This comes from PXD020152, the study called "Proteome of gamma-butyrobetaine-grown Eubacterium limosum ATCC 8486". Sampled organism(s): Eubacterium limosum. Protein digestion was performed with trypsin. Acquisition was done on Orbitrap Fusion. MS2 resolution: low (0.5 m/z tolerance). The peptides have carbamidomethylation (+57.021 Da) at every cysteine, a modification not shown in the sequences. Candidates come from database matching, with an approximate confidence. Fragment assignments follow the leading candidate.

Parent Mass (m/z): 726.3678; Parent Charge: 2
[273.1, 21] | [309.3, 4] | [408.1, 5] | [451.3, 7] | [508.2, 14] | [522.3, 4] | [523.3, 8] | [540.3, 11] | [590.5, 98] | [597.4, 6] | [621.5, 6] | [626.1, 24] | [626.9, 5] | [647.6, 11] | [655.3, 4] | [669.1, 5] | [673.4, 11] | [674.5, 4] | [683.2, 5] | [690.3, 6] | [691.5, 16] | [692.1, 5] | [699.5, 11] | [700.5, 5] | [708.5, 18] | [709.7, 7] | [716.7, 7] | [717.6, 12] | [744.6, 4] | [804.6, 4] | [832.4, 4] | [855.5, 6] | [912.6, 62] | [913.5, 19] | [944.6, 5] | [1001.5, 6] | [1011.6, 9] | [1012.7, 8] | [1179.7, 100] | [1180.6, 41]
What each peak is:
- y3 +FER, 451.3
- y4 +G, 508.2
- y5 +I, 621.5
- y6 +S, 708.5
- y7 +F, 855.5
- y8 +G, 912.6
- y9 +V, 1011.6
- y11 +PA, 1179.7
- y11 2+, 590.5
- y12 2+ +A, 626.1
- b3 +NSA, 273.1
- b6 +PAV, 540.3
- b7 +G, 597.4
- b8 +F, 744.6
- b10 +SI, 944.6
- b11 +G, 1001.5
- y6-NH3, 691.5
- b6-H2O, 522.3
- b6-NH3, 523.3
- prec-H2O 2+, 717.6
- y8 13C, 913.5
- y11 13C, 1180.6
Interpretation: NSAPAVGFSIGFER, 99%
Modified residues: none; Molecular formula: C65H98N18O20; Mass error: +0.4 ppm; Backbone bonds with an ion: 9 of 13; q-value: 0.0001; Order not fixed by the main ion series: N1-S2, P4-A5, F12-R14